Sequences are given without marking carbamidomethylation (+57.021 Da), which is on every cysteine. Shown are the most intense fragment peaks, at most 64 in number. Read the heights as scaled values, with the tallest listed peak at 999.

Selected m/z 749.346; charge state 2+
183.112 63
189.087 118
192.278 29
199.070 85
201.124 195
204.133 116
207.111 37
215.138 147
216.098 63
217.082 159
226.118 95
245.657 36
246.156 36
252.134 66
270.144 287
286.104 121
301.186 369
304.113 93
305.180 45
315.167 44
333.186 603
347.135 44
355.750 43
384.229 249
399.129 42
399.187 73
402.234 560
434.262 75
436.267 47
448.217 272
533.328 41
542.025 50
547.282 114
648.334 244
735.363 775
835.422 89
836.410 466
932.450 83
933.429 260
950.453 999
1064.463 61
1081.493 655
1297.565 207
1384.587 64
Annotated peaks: 950.453 y9, 735.363 y7, 1081.493 y10, 333.186 y3, 836.410 y8, 270.144 b3-H2O, 448.217 y4, 933.429 y9-NH3, 648.334 y6, 1297.565 y12, 201.124 b2, 217.082 int(SE), 286.104 int(SSE-H2O), 189.087 int(TS), 547.282 y5, 304.113 int(SSE), 199.070 int(SE-H2O), 932.450 y9-H2O, 399.187 b4-H2O, 1384.587 y13, 216.098 int(NT), 183.112 b2-H2O, 1064.463 y10-NH3, 347.135 int(MNT), 246.156 y2
Peptide call: LSSEMNTSTVN[+0.9840]SAR - 0.99
Mods: deamidation on N11; Formula: C58H100N18O26S; Cleavages seen: 11 of 13; Organism: Homo sapiens; Residues whose order the peaks leave open: S3-E4, A13-R14

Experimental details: The analysed material came from Homo sapiens. Experimental condition: strain: SupT1; material: whole-cell lysate; dataset: whole-cell proteome. The protease here was trypsin. The mass spectrometer used for acquisition was Q Exactive. Charge deconvolution was applied to those fragments whose charge was readable.